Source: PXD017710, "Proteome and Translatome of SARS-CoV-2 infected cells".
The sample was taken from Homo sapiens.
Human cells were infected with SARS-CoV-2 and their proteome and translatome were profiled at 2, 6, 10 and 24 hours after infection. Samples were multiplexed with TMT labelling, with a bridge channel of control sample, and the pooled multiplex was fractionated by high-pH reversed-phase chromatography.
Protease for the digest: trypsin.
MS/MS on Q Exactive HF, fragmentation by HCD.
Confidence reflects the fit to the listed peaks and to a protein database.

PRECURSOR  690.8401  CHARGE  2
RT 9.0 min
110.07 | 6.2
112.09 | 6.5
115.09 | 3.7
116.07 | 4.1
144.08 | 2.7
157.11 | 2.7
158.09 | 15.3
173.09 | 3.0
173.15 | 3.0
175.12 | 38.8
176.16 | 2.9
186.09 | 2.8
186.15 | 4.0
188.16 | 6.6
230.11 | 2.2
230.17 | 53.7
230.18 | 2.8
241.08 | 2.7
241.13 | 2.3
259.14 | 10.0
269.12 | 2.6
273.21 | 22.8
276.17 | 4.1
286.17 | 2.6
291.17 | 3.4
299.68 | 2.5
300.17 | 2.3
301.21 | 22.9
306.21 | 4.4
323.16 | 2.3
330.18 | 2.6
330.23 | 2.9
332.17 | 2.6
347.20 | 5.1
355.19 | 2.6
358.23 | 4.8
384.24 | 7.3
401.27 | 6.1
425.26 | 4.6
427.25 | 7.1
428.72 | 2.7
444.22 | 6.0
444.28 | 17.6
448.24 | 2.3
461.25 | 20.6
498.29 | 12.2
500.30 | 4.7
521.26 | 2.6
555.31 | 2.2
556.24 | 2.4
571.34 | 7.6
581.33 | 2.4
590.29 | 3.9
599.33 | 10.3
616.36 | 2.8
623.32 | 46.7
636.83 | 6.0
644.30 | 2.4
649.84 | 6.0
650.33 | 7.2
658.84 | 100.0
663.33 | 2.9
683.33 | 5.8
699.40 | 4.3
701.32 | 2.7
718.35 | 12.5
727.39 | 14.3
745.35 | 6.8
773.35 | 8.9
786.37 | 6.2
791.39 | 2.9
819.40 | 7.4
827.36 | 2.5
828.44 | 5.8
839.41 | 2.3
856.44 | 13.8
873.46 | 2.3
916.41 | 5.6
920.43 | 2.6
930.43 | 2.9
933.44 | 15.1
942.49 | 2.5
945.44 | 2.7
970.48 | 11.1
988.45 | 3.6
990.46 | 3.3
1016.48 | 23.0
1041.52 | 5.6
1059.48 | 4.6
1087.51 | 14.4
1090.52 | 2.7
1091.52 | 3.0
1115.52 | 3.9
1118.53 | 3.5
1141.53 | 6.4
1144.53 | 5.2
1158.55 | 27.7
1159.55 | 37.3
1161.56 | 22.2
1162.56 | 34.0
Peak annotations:
  112.09 imm. R-NH3
  157.11 y1-H2O
  158.09 y1-NH3
  175.12 y1
  230.17 intact tag
  259.14 y2-NH3
  273.21 a1
  276.17 y2
  301.21 b1
  330.18 y3-NH3
  347.20 y3
  384.24 b2-CH4SO
  444.22 y4-NH3
  448.24 b2
  461.25 y4
  498.29 b3-CH4SO
  590.29 y5
  599.33 b4-CH4SO
  658.84 prec-CH4SO 2+
  663.33 b4
  701.32 y6-NH3
  718.35 y6
  727.39 b5-CH4SO
  791.39 b5
  819.40 y7
  856.44 b6-CH4SO
  916.41 y8-NH3
  920.43 b6
  933.44 y8
  970.48 b7-CH4SO
  1016.48 b7-H2O
  1041.52 b8-CH4SO
  1087.51 b8-H2O
Proposed sequence: [TMT6plex]-AM[Oxidation]NTQENATR (0.99)
Modifications: a TMT 6/10/11-plex tag on the N-terminus and oxidation on M2 | Molecular formula: C51[13C]4H94N17[15N]O21S | Calculated mass: 1379.6666 Da | Share of listed intensity explained: 53% | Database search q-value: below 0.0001 | Species: Homo sapiens | Observed mass: 1379.666 Da | Residues whose order the peaks leave open: none